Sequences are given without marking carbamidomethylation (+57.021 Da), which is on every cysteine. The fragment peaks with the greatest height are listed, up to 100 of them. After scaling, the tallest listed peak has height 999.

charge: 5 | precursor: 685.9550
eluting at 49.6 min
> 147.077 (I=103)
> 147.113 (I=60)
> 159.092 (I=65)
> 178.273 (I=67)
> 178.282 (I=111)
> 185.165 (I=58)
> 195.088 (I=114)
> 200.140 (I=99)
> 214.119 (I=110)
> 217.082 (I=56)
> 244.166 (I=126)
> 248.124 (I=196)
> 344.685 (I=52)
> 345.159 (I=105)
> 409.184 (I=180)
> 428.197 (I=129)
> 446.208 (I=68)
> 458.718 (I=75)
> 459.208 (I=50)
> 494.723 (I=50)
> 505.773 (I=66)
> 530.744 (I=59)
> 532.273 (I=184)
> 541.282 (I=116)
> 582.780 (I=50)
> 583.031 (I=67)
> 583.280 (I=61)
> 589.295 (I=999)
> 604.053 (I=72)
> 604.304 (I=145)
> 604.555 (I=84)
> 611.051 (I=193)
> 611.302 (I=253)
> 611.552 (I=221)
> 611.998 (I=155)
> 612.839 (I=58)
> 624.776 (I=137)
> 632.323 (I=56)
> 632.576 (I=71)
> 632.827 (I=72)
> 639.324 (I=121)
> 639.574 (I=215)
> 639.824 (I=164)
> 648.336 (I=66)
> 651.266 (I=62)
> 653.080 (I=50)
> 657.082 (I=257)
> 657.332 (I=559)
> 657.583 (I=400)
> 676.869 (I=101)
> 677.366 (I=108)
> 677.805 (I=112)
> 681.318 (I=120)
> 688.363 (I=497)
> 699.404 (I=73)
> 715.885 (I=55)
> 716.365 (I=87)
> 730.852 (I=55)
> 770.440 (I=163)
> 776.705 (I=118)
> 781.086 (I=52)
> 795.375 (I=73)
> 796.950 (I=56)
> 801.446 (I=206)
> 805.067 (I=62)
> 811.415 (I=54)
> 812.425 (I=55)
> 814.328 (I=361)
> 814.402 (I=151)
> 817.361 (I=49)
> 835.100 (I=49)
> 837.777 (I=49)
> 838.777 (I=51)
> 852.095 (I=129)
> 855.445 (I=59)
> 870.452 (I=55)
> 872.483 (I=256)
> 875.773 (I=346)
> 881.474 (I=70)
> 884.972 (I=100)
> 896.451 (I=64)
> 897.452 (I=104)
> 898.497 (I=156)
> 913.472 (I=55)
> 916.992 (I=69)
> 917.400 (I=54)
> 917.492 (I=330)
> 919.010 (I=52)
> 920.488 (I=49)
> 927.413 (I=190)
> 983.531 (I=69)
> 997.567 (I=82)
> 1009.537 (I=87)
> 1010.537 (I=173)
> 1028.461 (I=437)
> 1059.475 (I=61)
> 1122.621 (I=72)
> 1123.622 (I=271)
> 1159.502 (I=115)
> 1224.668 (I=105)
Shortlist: {"GHLDHEQVGSMGLVEMLHRSNLLALVGGGSSPK": 0.99}
Order not shown by the fragments: G1-H2, L3-Q7, G9-S10, M11-G12, M16-L17, H18-N21, G28-S31
Ion assignments: 589.295 [y_7], 688.363 [y_8], 875.773 [b_24^3], 872.483 [y_10], 801.446 [y_9], 532.273 [y_6], 409.184 [b_7^2], 814.402 [b_22^3], 624.776 [b_12^2], 852.095 [b_23^3], 244.166 [y_2], 681.318 [b_13^2], 776.705 [b_21^3], 195.088 [b_2], 214.119 [internal VGG], 458.718 [b_8^2], 795.375 [b_15^2], 983.531 [y_19^2], 147.113 [y_1], 530.744 [b_10^2], 796.950 [y_16^2], 730.852 [b_14^2], 913.472 [b_25^3], 919.010 [y_18^2], 344.685 [y_8^2], 817.361 [b_7]

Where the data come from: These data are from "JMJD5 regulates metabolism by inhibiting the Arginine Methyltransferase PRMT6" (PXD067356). Species in the dataset: Homo sapiens and Mus musculus. Conditions of this sample: genotype: JMJD5 catalytically dead mutant. The digestion used trypsin. Acquired on Orbitrap Fusion Lumos with HCD.